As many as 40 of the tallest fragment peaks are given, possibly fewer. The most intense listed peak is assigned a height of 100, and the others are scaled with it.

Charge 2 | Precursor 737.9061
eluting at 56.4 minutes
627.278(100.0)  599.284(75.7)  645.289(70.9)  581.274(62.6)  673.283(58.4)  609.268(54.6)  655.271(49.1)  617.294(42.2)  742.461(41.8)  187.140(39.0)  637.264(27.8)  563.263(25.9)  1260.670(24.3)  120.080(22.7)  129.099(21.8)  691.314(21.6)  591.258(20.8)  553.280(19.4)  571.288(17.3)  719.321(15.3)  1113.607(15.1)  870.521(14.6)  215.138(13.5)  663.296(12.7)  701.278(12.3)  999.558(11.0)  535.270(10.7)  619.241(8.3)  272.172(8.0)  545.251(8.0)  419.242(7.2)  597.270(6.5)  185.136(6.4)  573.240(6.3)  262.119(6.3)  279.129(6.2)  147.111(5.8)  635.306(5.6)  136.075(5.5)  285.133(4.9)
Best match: TIFNEQPLLFPR (99%)
Mods: none; Formula: C70H107N17O18; Error: -0.2 ppm; Explained intensity: 16%; Backbone bonds with an ion: 7 of 11; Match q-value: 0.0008
Peak annotations: 120.080 Imm-F, 215.138 b2, 272.172 y2, 419.242 y3, 742.461 y6, 870.521 y7, 999.558 y8, 1113.607 y9, 1260.670 y10

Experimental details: Digested with trypsin.